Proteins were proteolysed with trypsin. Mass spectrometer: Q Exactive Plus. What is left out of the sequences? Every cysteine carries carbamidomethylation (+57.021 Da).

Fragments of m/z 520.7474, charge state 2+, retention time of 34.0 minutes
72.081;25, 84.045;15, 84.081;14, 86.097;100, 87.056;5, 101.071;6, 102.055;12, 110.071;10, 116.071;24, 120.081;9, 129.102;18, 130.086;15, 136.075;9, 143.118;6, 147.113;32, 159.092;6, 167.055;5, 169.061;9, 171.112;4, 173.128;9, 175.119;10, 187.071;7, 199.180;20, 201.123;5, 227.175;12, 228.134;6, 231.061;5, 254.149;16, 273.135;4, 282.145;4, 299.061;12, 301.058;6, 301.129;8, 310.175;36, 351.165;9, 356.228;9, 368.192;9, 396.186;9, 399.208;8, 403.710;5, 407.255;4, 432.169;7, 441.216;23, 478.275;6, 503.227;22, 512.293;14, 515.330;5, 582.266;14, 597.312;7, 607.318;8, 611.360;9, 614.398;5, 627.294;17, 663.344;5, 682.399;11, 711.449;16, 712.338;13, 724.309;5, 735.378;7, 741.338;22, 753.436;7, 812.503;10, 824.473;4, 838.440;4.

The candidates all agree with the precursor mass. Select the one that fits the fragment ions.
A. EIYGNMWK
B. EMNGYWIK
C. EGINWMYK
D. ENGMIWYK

C = EGINWMYK. The number of matched b and y ions is 1 for A, 1 for B, 6 for C and 3 for D.

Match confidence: 99%
Assigned peaks: 84.045 immonium E-H2O, 84.081 immonium K-NH3, 86.097 immonium L/I, 87.056 immonium N, 102.055 a1, 129.102 y1-H2O, 130.086 y1-NH3, 136.075 immonium Y, 143.118 internal-GI-CO, 147.113 y1, 159.092 immonium W, 169.061 b2-H2O, 171.112 internal-GI, 187.071 b2, 228.134 internal-IN, 273.135 internal-NW-CO, 282.145 b3-H2O, 301.129 internal-NW, 310.175 y2, 396.186 b4-H2O, 432.169 internal-NWM, 441.216 y3, 582.266 b5-H2O, 627.294 y4, 724.309 y5-NH3, 741.338 y5
Likely co-fragmented peptide: LITPVVLQR (2+, m/z 519.84): 175.119 y1, 227.175 b2, 515.330 y4, 614.398 y5, 711.449 y6, 812.503 y7